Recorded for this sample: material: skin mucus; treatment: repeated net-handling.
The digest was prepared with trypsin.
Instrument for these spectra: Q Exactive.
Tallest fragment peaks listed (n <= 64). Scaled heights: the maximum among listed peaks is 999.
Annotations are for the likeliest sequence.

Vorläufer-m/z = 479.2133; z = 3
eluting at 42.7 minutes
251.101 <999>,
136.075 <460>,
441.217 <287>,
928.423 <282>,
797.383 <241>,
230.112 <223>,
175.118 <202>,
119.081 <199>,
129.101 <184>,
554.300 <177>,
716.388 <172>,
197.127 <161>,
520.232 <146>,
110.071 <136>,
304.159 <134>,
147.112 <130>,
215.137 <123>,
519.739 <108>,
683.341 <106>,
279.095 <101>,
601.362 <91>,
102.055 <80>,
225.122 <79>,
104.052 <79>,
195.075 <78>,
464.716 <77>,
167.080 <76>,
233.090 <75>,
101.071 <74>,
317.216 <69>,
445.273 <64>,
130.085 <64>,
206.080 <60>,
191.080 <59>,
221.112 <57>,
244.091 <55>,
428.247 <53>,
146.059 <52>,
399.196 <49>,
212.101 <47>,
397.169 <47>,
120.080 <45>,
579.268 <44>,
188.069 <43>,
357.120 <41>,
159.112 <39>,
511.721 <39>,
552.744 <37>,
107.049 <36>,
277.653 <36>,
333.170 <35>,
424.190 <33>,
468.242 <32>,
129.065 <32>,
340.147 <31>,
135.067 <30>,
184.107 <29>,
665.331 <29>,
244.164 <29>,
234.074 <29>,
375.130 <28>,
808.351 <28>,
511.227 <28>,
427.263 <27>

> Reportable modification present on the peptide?
None to report.

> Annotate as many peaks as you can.
mz,ion
251.101,a2
136.075,immonium Y
441.217,y3
928.423,y7
797.383,y6
230.112,internal-TQ
175.118,y1
554.300,y4
520.232,y8-NH3++
110.071,immonium H
304.159,y2
519.739,y8-H2O++
683.341,y5
279.095,b2
102.055,immonium E
104.052,immonium M
464.716,y7++
101.071,immonium Q
221.112,y3++
244.091,internal-NE
399.196,y6++
212.101,internal-TQ-H2O
579.268,y9++
357.120,internal-MNE-H2O
277.653,y4++
333.170,y5-H2O++
424.190,y3-NH3
665.331,y5-H2O
375.130,internal-MNE

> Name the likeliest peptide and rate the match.
DYTQMNELHER
ID confidence: 99%